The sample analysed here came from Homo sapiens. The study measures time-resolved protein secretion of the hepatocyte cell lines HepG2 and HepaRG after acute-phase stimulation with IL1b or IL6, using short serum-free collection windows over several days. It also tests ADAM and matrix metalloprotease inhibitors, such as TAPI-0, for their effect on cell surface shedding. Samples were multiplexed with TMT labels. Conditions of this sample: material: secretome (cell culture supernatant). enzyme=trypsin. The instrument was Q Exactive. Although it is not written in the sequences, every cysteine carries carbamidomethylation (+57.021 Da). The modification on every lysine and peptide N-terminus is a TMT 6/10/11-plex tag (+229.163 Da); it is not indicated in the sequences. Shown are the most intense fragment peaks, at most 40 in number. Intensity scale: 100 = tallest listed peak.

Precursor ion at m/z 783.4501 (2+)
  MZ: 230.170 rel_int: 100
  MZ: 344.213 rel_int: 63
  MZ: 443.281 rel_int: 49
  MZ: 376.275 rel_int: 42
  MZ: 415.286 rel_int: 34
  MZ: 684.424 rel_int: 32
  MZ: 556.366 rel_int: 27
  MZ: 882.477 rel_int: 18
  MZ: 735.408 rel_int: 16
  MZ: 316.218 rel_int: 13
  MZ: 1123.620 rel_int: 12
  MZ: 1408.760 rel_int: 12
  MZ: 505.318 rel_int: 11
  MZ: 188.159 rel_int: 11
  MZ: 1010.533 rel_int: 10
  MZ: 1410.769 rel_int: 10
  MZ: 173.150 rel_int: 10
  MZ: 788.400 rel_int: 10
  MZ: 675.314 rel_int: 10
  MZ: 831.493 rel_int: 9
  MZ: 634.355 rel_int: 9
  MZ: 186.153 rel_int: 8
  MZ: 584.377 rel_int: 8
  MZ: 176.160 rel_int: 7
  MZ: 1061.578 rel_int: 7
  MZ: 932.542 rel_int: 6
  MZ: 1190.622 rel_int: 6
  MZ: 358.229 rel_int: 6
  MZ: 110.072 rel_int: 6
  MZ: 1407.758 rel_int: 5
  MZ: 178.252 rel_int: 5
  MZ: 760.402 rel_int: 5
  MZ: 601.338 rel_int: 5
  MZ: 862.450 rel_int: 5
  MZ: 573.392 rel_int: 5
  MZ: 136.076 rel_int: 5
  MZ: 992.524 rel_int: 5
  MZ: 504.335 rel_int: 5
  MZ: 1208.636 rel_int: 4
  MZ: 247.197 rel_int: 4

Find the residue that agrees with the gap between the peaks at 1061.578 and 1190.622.
Observed difference: 129.044. Matching residue: glutamate (E). Residue mass: 129.043.

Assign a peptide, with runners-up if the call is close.
NVLQFTEEK (0.99)

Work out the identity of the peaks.
y_1 +K at 376.275, y_2 +E at 505.318, y_3 +E at 634.355, y_4 +T at 735.408, y_5 +F at 882.477, y_6 +Q at 1010.533, y_7 +L at 1123.620, b_1 +N at 344.213, b_2 +V at 443.281, b_3 +L at 556.366, b_4 +Q at 684.424, b_5 +F at 831.493, b_6 +T at 932.542, b_7 +E at 1061.578, b_8 +E at 1190.622, y_6-H2O at 992.524, a_1 at 316.218, a_2 at 415.286, cleaved tag at 230.170

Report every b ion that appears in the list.
b1, b2, b3, b4, b5, b6, b7 and b8.